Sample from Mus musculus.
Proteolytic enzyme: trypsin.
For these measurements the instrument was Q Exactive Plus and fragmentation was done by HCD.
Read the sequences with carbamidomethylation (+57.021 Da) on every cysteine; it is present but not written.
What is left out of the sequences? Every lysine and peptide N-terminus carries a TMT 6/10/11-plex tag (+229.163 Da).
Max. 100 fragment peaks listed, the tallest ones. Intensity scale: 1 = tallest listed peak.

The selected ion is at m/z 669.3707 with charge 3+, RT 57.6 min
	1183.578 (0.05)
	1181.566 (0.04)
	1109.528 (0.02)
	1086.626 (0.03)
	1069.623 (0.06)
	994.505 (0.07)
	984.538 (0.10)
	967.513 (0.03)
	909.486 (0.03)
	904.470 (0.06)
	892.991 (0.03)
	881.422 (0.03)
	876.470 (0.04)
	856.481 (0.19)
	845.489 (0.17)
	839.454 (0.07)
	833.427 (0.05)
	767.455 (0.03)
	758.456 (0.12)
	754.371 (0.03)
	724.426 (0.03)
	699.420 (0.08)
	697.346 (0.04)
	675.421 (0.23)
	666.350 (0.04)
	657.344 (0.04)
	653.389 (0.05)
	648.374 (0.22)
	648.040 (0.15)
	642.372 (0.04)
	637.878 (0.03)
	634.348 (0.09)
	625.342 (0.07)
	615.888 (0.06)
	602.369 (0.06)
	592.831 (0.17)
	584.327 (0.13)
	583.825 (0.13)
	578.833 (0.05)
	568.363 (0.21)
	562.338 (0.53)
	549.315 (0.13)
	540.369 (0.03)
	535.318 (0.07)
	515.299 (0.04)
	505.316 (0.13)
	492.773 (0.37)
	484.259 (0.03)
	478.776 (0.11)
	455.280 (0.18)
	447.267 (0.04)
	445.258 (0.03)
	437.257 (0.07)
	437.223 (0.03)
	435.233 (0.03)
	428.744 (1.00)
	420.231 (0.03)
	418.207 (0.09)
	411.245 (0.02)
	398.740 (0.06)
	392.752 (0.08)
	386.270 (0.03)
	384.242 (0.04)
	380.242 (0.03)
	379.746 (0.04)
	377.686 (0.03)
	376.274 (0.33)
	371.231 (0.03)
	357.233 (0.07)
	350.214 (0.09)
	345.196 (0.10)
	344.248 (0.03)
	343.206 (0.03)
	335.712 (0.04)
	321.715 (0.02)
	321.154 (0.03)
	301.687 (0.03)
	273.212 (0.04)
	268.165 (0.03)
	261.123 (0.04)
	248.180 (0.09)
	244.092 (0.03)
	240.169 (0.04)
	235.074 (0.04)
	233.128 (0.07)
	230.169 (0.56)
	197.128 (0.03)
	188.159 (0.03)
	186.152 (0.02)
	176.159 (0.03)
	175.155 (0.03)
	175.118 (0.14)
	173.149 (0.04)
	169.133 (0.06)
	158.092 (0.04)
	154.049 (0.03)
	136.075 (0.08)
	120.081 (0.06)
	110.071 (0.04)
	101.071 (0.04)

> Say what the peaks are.
376.274 → y1
505.316 → y2
562.338 → y3
675.421 → y4
909.486 → y6
386.270 → b1
335.712 → b4 2+
371.231 → b5 2+
856.481 → b6
428.744 → b6 2+
984.538 → b7
492.773 → b7 2+
549.315 → b8 2+
592.831 → b9 2+
666.350 → b10 2+
758.456 → y5-CH4SO
845.489 → y6-CH4SO
1086.626 → y8-CH4SO
653.389 → b4-NH3
724.426 → b5-NH3
839.454 → b6-NH3
420.231 → b6-NH3 2+
967.513 → b7-NH3
484.259 → b7-NH3 2+
583.825 → b9-H2O 2+
657.344 → b10-H2O 2+
648.040 → prec-CH4SO 3+
235.074 → internal SM[Oxidation]
244.092 → internal DQ
101.071 → imm. Q
230.169 → intact tag
584.327 → b9-H2O 2+ 13C
648.374 → prec-CH4SO 3+ 13C

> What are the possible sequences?
RGLNADQLSM[Oxidation]LGEK
Probability correct: 99%
Not ruled out: none found

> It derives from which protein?
Signal transducer and activator of transcription 1 (Stat1, P42225), residues 512 to 525.

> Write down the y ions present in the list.
y1, y2, y3, y4 and y6.

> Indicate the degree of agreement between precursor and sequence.
Against the calculated m/z of 669.3750, the error is -6.4 ppm.